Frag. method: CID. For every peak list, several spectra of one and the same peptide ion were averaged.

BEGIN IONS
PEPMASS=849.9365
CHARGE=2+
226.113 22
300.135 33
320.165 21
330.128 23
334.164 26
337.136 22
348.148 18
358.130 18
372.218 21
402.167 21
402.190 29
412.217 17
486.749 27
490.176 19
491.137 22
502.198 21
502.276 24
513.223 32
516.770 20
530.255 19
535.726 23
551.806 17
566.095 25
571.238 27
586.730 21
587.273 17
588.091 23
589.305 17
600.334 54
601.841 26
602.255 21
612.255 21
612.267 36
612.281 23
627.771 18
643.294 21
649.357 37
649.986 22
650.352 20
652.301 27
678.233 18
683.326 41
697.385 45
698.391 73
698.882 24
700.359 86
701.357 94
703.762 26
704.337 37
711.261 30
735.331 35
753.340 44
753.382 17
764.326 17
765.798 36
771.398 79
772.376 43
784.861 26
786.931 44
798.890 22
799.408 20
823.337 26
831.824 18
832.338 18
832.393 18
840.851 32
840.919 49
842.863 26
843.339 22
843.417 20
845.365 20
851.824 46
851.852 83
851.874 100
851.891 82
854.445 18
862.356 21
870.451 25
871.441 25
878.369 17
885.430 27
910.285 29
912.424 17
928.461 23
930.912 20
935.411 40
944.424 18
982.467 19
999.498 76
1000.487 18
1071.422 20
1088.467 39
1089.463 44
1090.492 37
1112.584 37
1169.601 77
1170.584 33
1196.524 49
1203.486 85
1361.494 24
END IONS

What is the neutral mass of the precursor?
The value is 1697.858 Da, the product of (m/z − 1.00728) and 2.

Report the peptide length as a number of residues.
Peptide length = 16 residues.

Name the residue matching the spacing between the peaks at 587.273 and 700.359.
They sit 113.086 apart, and that matches leucine or isoleucine (L/I) (residue mass 113.084).

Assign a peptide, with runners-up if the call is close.
1) LSNSQGLEVAAEQQPK: 0.99

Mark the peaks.
372.218 is y_3+ | 402.190 is b_4+ | 513.223 is b_5-NH3+ | 530.255 is b_5+ | 587.273 is b_6+ | 612.281 is y_5-NH3+ | 649.357 is y_12++ | 683.326 is b_7-NH3+ | 700.359 is b_7+ | 753.382 is y_7-H2O+ | 771.398 is y_7+ | 784.861 is y_15-NH3++ | 840.919 is prec-H2O++ | 870.451 is y_8+ | 871.441 is y_8+ 13C | 928.461 is b_9+ | 982.467 is b_10-NH3+ | 999.498 is b_10+ | 1000.487 is b_10+ 13C | 1112.584 is y_10+ | 1169.601 is y_11+